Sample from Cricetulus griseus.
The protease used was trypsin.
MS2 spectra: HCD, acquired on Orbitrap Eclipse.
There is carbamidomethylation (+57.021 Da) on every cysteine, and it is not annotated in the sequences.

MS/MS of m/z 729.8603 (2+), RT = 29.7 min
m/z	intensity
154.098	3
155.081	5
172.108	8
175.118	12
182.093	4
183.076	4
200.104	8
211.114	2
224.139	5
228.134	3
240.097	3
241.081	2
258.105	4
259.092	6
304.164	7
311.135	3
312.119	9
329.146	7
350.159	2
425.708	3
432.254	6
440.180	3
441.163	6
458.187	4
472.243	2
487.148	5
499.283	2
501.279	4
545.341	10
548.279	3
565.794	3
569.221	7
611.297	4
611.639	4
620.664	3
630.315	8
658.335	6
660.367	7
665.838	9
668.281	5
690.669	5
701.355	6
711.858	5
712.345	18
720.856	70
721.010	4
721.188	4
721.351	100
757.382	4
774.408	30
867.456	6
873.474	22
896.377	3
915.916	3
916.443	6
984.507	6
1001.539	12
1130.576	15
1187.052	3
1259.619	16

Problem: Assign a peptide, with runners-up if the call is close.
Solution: QAEEQVNDLKER (prob. 99%)

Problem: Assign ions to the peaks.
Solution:
721.351 → parent-NH3++
720.856 → parent-H2O++
774.408 → y6+
873.474 → y7+
1259.619 → y10+
1130.576 → y9+
1001.539 → y8+
175.118 → y1+
545.341 → y4+
312.119 → b3-NH3+
665.838 → y11++
200.104 → b2+
172.108 → a2+
630.315 → y10++
660.367 → y5+
569.221 → b5-NH3+
304.164 → y2+
329.146 → b3+
984.507 → y8-NH3+
441.163 → b4-NH3+
259.092 → int. EE
432.254 → y3+
668.281 → b6-NH3+
757.382 → y6-NH3+
501.279 → y8++
182.093 → b2-H2O+
183.076 → b2-NH3+
458.187 → b4+
228.134 → int. QV
565.794 → y9++
896.377 → b8-H2O+
440.180 → b4-H2O+
311.135 → b3-H2O+
241.081 → int. EE-H2O

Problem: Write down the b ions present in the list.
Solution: b2, b3 and b4.

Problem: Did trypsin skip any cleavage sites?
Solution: The peptide has 1, after K10.

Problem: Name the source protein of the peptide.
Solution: Nucleoprotein TPR (Tpr, A0A8C2MUJ2), residues 1013 to 1024 (other genes whose proteins hold it: 1).